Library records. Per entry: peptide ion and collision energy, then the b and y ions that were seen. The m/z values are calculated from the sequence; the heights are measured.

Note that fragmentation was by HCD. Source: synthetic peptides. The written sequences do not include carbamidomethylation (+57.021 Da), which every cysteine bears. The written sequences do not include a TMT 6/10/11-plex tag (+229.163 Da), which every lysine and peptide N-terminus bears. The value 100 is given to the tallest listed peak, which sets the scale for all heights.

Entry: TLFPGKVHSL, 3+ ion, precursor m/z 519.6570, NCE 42
[110.0706 100] [H immonium]; [132.1019 5] [y1];
[219.1339 8] [y2]; [331.2179 25] [b1];
[356.1928 9] [y3]; [444.3019 53] [b2];
[483.8003 2] [y7++]; [551.8549 100] [b6++];
[591.3704 36] [b3]; [601.3891 34] [b7++];
[745.4446 2] [b5]; [869.5406 1] [y6];
[966.5934 2] [y7]

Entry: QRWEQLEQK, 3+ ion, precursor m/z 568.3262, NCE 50
[257.6686 58] [b2++]; [350.7083 10] [b3++];
[358.2288 100] [b1]; [376.2757 98] [y1];
[415.2296 62] [b4++]; [479.2588 38] [b5++];
[504.3343 52] [y2]; [514.3299 31] [b2];
[535.8008 6] [b6++]; [600.3221 10] [b7++];
[633.3769 33] [y3]; [700.4092 8] [b3];
[746.4610 12] [y4]; [829.4518 50] [b4];
[874.5195 4] [y5]; [957.5104 17] [b5];
[1003.5621 2] [y6]; [1070.5945 4] [b6];
[1199.6371 4] [b7]; [1345.7426 2] [y8]

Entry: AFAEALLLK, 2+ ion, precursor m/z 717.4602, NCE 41
[301.2073 70] [b1]; [376.2757 67] [y1];
[448.2757 53] [b2]; [489.3598 47] [y2];
[519.3129 37] [b3]; [602.4438 36] [y3];
[648.3555 86] [b4]; [715.5280 19] [y4];
[719.3926 100] [b5]; [786.5651 19] [y5];
[832.4766 76] [b6]; [915.6076 9] [y6];
[945.5607 35] [b7]; [986.6448 10] [y7];
[1058.6448 8] [b8]; [1133.7131 8] [y8]

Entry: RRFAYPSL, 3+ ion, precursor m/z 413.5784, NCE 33
[132.1019 31] [y1]; [219.1339 3] [y2];
[271.6898 5] [b2++]; [316.1867 6] [y3];
[345.2241 2] [b3++]; [380.7426 26] [b4++];
[462.2743 100] [b5++]; [510.8007 11] [b6++];
[554.3167 23] [b7++]; [760.4780 1] [b4]

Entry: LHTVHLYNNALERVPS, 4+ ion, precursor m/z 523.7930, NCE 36
[106.0499 2] [y1]; [203.1026 30] [y2];
[240.6602 4] [b2++]; [343.2543 6] [b1];
[350.7030 4] [y6++]; [365.2167 3] [b7+++];
[403.2310 8] [b8+++]; [409.2477 77] [b5++];
[441.2453 9] [b9+++]; [458.2722 21] [y4];
[464.9244 4] [b10+++]; [465.7898 54] [b6++];
[480.3132 7] [b2]; [547.3214 25] [b7++];
[581.3608 9] [b3]; [587.3148 100] [y5];
[597.6669 20] [b13+++]; [604.3429 68] [b8++];
[661.3644 80] [b9++]; [680.4293 30] [b4];
[696.8829 26] [b10++]; [700.3988 99] [y6];
[771.4359 7] [y7]; [817.4882 12] [b5];
[930.5723 2] [b6]

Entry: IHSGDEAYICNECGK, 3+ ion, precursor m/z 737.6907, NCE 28
[297.1676 2] [y3++]; [343.2543 1] [b1];
[370.2004 12] [b5++]; [376.2757 6] [y1];
[418.7103 1] [y5++]; [433.2972 26] [y2];
[434.7217 26] [b6++]; [470.2403 100] [b7++];
[480.3132 4] [b2]; [498.7256 7] [y6++];
[551.7720 46] [b8++]; [555.2677 2] [y7++];
[567.3452 1] [b3]; [593.3278 30] [y3];
[608.3140 9] [b9++]; [688.3293 3] [b10++];
[722.3704 11] [y4]; [739.3936 3] [b5];
[745.3508 2] [b11++]; [809.8721 5] [b12++];
[836.4134 12] [y5]; [868.4362 3] [b6];
[939.4733 11] [b7]; [996.4440 14] [y6];
[1102.5366 10] [b8]; [1109.5281 3] [y7];
[1215.6207 5] [b9]

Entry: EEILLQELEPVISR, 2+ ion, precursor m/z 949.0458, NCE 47
[175.1190 30] [y1]; [262.1510 10] [y2];
[359.2128 50] [b1]; [375.2350 6] [y3];
[474.3035 2] [y4]; [488.2554 100] [b2];
[571.3562 38] [y5]; [601.3395 47] [b3];
[700.3988 2] [y6]; [714.4235 41] [b4];
[813.4828 4] [y7]; [827.5076 14] [b5];
[955.5662 6] [b6]; [1070.5841 1] [y9];
[1084.6088 4] [b7]; [1183.6681 2] [y10];
[1296.7522 1] [y11]

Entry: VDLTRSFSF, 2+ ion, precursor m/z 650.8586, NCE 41
[166.0863 27] [y1]; [253.1183 26] [y2];
[329.2386 24] [b1]; [407.7528 21] [b5++];
[429.2294 2] [y7++]; [444.2656 100] [b2];
[451.2689 6] [b6++]; [524.8030 6] [b7++];
[557.3496 62] [b3]; [568.3191 18] [b8++];
[643.3198 9] [y5]; [658.3973 38] [b4];
[744.3675 11] [y6]; [857.4516 85] [y7];
[901.5305 2] [b6]; [972.4785 32] [y8]

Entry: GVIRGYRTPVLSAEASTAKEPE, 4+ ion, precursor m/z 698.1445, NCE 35
[148.0604 12] [y1]; [245.1132 96] [y2];
[328.2263 5] [b4++]; [344.5486 3] [b7+++];
[374.1558 2] [y3]; [386.2601 5] [b2];
[438.2687 1] [b6++]; [443.6049 5] [b10+++];
[481.2996 5] [b11+++]; [499.3441 1] [b3];
[510.3102 18] [b12+++]; [516.3192 4] [b7++];
[533.9893 20] [b13+++]; [577.0035 100] [b14+++];
[600.6825 57] [b15+++]; [615.3694 4] [b9++];
[629.6932 28] [b16+++]; [663.3757 11] [b17+++];
[664.9036 4] [b10++]; [687.0547 3] [b18+++];
[721.4457 3] [b11++]; [731.4137 31] [y4];
[764.9617 8] [b12++]; [800.4802 15] [b13++];
[802.4508 24] [y5]; [806.1407 29] [b19+++];
[849.1549 38] [b20+++]; [865.0015 31] [b14++];
[900.5201 10] [b15++]; [903.4985 14] [y6];
[944.0361 7] [b16++]; [990.5305 12] [y7];
[994.5599 2] [b17++]; [1030.0785 2] [b18++];
[1061.5676 4] [y8]

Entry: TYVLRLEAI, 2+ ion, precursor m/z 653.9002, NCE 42
[132.1019 22] [y1]; [203.1390 11] [y2];
[331.2179 29] [b1]; [431.7710 25] [b5++];
[494.2812 52] [b2]; [552.8344 23] [b7++];
[588.3529 8] [b8++]; [593.3496 100] [b3];
[601.3668 9] [y5]; [706.4337 29] [b4];
[714.4509 8] [y6]; [813.5193 8] [y7];
[976.5826 17] [y8]

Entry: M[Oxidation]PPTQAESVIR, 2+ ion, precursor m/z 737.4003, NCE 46
[175.1190 100] [y1]; [288.2030 17] [y2];
[377.2056 30] [b1]; [387.2714 8] [y3];
[474.3035 52] [y4]; [549.3011 5] [y10++];
[603.3461 8] [y5]; [672.3588 5] [b4];
[674.3832 23] [y6]; [800.4174 5] [b5];
[802.4418 25] [y7]; [871.4545 2] [b6];
[903.4894 20] [y8]; [1000.5422 32] [y9];
[1097.5950 51] [y10]